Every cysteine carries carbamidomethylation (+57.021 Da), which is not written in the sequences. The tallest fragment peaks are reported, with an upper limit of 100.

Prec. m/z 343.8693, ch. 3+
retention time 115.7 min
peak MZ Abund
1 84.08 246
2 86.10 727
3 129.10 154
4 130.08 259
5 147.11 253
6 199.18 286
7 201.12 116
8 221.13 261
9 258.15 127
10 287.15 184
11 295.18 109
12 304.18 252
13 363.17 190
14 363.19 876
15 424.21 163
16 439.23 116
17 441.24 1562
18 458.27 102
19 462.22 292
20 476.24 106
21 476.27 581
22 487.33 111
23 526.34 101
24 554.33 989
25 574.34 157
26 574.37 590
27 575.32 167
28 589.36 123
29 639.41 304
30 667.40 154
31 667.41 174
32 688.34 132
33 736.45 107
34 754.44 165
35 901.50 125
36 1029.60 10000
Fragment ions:
y1: 147.11
y3: 363.19
y4: 476.27
y5: 589.36
y5(2+): 295.18
b2: 304.18
b3: 441.24
b3(2+): 221.13
b4: 554.33
b5: 667.40
b6: 754.44
y1-H2O: 129.10
y1-NH3: 130.08
y2-H2O: 258.15
y4-H2O: 458.27
b2-NH3: 287.15
b3-NH3: 424.21
b6-H2O: 736.45
a4: 526.34
a5: 639.41
precursor: 1029.60
K-NH3 immonium: 84.08
L/I immonium: 86.10
Peptide candidates:
* FRHLISEK (0.99)
Calculated monoisotopic mass: 1028.5767 Da
Error: +9.1 ppm
Bonds covered: 6 of 7
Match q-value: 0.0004
Residues the ladder does not order: F1-R2

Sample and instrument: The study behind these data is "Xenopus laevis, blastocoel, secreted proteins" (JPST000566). Species of origin: Xenopus laevis. Proteins were subjected to digestion with trypsin.